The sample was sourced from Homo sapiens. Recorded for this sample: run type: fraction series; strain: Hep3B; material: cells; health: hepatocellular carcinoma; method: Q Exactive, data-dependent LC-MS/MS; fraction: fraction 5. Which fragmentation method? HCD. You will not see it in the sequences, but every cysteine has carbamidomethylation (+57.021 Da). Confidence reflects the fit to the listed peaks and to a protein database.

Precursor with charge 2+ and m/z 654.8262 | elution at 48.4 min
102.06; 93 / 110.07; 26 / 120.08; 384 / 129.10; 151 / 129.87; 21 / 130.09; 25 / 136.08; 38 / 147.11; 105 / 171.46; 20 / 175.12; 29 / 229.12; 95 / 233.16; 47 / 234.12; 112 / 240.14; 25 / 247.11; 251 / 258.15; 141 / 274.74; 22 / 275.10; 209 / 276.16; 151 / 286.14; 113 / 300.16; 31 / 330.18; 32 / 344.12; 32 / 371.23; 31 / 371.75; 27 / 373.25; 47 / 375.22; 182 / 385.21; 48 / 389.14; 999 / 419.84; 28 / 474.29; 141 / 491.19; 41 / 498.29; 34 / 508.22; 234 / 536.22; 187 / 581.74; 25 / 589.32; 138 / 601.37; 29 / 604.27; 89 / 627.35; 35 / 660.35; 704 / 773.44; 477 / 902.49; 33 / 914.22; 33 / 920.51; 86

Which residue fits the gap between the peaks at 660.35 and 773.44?
For a gap of 113.09, the match is leucine or isoleucine (L/I), with residue mass 113.08.

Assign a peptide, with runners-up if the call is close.
[Gln->pyro-Glu]-QYNFIADVVEK - 99%

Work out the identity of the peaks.
y1 147.11
y2 276.16
y3 375.22
y4 474.29
y5 589.32
y6 660.35
y7 773.44
y8 920.51
b2 275.10
b3 389.14
b4 536.22
y1-H2O 129.10
y1-NH3 130.09
y2-H2O 258.15
a2 247.11
a4 508.22
int(VE) 229.12
int(ADV) 286.14
int(IAD) 300.16
int(ADVV) 385.21
imm(E) 102.06
imm(F) 120.08
imm(Y) 136.08

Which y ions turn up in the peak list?
y1, y2, y3, y4, y5, y6, y7 and y8.

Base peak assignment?
m/z 389.14 is due to b3, that is, the first 3 residues (QYN), charge 1+.

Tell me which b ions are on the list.
b2, b3 and b4.

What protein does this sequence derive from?
Serine protease HTRA2, mitochondrial (HTRA2, O43464), residues 146 to 156.